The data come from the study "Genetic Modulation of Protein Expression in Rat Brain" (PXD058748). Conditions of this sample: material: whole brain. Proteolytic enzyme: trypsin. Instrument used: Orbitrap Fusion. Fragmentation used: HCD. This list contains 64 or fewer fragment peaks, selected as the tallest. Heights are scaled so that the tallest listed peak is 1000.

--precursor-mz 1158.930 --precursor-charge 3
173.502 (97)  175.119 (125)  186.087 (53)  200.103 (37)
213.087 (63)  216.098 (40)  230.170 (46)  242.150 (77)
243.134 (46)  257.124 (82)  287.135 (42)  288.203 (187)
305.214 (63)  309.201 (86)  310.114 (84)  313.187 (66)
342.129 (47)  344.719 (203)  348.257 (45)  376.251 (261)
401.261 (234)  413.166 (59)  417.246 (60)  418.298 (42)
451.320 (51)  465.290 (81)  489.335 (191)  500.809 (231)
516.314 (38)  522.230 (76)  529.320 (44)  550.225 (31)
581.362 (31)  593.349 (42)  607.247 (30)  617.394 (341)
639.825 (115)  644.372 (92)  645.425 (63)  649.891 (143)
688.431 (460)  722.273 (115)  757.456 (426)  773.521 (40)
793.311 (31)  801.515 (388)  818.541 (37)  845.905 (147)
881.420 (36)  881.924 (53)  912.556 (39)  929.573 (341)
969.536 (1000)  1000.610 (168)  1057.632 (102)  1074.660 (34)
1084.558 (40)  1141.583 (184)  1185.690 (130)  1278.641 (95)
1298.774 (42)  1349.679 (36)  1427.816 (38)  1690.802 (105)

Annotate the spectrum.
- 175.119: y1 +R
- 288.203: y2 +L
- 417.246: y3 +E
- 516.314: y4 +V
- 644.372: y6 +GA
- 757.456: y7 +L
- 969.536: y9 +PD
- 1084.558: y10 +D
- 1141.583: y11 +G
- 1278.641: y12 +H
- 639.825: y12^2
- 1349.679: y13 +A
- 1690.802: y16 +PDE
- 845.905: y16^2
- 881.420: y17^2 +A
- 376.251: b1 +[+304.2071]-A
- 489.335: b2 +L
- 617.394: b3 +Q
- 688.431: b4 +A
- 801.515: b5 +L
- 929.573: b6 +Q
- 1000.610: b7 +A
- 1057.632: b8 +G
- 1185.690: b9 +Q
- 1298.774: b10 +L
- 1427.816: b11 +E
- 348.257: a1
- 773.521: a5
- 186.087: internal-GQ
- 200.103: internal-QA
- 213.087: internal-PD
- 216.098: internal-SQ
- 242.150: internal-LQ
- 243.134: internal-LE
- 257.124: internal-QAG
- 287.135: internal-SQA
- 310.114: internal-HGD
- 313.187: internal-LQA
- 342.129: internal-PDE
- 413.166: internal-APDE
- 550.225: internal-PDEAH
- 607.247: internal-PDEAHG
- 305.214: intact tag
- 881.924: y17^2 isotope

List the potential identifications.
[+304.2071]-ALQALQAGQLESQAAPDEAHGDPDLGAVELR, 99%

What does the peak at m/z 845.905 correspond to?
m/z: 845.905 | Ion: y16^2 | Description: the last 16 residues (PDEAHGDPDLGAVELR), charge 2+

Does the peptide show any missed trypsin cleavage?
Zero.

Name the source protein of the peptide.
Serine/threonine-protein kinase N1 (Pkn1, Q63433), residues 187 to 217.

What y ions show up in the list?
y1, y2, y3, y4, y6, y7, y9, y10, y11, y12, y13, y16 and y17.